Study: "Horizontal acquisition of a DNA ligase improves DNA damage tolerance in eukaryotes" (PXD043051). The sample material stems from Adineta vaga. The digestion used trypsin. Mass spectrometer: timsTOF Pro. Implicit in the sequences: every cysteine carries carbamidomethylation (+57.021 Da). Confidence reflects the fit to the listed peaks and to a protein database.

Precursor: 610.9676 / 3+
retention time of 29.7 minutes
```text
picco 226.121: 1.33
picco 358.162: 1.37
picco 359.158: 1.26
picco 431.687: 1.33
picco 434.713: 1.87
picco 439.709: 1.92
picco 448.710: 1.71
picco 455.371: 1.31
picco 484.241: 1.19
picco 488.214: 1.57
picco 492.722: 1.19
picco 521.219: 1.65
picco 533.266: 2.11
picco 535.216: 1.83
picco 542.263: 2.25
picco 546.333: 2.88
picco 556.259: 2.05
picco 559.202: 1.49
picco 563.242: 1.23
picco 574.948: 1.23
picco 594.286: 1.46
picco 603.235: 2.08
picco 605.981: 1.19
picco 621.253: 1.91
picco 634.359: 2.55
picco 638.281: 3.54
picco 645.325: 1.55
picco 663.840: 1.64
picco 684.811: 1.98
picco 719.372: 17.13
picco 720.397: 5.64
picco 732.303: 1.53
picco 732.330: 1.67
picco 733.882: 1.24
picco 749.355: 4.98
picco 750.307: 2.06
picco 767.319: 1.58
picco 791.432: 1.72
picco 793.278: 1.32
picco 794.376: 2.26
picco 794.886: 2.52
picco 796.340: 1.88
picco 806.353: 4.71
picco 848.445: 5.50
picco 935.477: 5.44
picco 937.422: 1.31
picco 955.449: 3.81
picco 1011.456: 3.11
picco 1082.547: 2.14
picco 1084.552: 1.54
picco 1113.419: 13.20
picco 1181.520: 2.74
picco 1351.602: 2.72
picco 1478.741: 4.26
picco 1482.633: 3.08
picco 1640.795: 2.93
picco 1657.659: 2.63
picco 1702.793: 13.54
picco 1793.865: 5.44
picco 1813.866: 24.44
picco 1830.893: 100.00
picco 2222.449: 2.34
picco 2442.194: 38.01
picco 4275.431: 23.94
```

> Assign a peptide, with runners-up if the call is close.
KDFDDKFSGSASTIQGK
Reliability: 0.90
Competing matches: KDFDDKFSGASSTIQGK (prob. 0.05)
The peaks leave doubt about the order of one residue pair.

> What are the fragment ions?
mz,ion
546.333,y5
791.432,y8
848.445,y9
935.477,y10
1082.547,y11
794.376,y15^2
1702.793,y16
621.253,b5
749.355,b6
448.710,b7^2
533.266,y11-17^2
226.121,b2-18
488.214,b4-18
603.235,b5-18
732.330,b6-17
439.709,b7-18^2
1181.520,b11-17
684.811,b13-18^2
1830.893,precursor